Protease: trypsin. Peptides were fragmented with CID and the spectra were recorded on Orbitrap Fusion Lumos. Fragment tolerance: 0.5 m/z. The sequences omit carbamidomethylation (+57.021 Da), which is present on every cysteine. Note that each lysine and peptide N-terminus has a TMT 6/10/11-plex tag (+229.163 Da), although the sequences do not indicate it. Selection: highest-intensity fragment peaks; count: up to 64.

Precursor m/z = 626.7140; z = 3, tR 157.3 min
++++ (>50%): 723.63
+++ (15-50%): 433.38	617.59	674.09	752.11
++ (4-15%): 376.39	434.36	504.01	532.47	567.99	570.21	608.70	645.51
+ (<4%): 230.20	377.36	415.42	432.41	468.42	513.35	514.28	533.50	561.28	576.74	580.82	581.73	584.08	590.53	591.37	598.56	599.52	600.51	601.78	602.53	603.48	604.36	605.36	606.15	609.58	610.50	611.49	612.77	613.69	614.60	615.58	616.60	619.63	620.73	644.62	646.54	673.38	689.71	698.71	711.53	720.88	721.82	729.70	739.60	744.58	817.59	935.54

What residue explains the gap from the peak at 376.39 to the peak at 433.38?
Gap: 56.99 | Match: glycine (G) | Residue mass: 57.02

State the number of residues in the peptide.
13 residues.

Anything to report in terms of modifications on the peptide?
Yes, this peptide carries oxidation on M4.

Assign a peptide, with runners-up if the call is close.
NVVM[Oxidation]FVAQVLVGK
Confidence: 0.99

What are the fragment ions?
- y1, 376.39
- y1 iso1, 377.36
- y2, 433.38
- y2 iso1, 434.36
- b6^2, 468.42
- b7^2, 504.01
- y3, 532.47
- y3 iso1, 533.50
- b8^2, 567.99
- b9^2, 617.59
- y4, 645.51
- y4 iso1, 646.54
- b10^2, 674.09
- b11^2, 723.63
- b12^2, 752.11

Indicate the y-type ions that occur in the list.
y1, y2, y3 and y4.

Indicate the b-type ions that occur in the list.
b6, b7, b8, b9, b10, b11 and b12.